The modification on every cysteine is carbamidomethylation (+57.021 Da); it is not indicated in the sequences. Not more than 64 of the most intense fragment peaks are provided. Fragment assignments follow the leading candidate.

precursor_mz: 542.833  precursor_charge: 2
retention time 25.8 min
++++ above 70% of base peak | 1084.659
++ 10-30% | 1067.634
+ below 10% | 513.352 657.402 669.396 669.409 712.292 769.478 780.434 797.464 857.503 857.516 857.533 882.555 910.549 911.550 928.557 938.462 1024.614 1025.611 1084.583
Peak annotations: 657.402 (y5), 669.409 (b6), 780.434 (b7-NH3), 797.464 (b7), 857.516 (y7), 882.555 (a8), 910.549 (b8), 911.550 (b8 iso1), 928.557 (y8), 1084.659 (precursor)
Assignment: RASLIQQIR, 90%
Mods: none
Elemental formula: C46H85N17O13
Matched intensity: 78%
Bonds covered: 6 of 8
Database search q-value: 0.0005

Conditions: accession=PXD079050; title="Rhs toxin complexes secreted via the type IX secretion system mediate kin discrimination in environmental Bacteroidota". Organism: Chryseobacterium nematophagum. Sample details: material: culture supernatant (secreted proteins); time: overnight culture; extract: TCA precipitation. The peptides come from proteins digested with trypsin. Instrument: timsTOF HT.